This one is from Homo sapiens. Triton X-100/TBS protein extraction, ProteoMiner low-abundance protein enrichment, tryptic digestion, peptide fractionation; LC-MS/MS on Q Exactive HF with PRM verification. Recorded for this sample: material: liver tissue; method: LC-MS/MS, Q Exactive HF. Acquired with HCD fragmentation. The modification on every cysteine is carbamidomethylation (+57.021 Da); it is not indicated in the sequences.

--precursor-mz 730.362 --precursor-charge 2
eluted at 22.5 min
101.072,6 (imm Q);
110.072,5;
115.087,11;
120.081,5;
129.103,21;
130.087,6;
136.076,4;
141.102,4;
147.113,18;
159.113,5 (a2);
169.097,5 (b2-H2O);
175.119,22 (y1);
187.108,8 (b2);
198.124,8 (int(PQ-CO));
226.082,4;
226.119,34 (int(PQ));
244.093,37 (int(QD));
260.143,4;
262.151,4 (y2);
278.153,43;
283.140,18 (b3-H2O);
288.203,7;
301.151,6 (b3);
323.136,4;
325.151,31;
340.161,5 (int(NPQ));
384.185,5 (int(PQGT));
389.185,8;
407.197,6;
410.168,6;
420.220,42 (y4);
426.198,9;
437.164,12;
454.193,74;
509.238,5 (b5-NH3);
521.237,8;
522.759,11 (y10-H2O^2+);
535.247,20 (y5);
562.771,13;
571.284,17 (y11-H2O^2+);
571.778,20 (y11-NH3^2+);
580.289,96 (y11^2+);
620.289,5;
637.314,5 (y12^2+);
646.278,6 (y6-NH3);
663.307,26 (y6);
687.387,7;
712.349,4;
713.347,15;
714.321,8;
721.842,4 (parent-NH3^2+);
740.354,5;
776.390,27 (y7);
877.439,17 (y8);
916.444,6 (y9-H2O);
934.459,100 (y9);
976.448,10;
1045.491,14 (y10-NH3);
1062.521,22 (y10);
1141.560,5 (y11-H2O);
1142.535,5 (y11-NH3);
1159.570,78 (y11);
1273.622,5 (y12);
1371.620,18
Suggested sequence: VSNPQGTLQDGTSR [0.99]
Modified residues: none
Calculated mass: 1458.7063 Da
Share of listed intensity explained: 65%
Protein: Alcohol dehydrogenase 1A (ADH1A, P07327)
Protein's organism: Homo sapiens
Precursor neutral mass: 1458.709 Da
Order taken from the database: V1-S2, G11-T12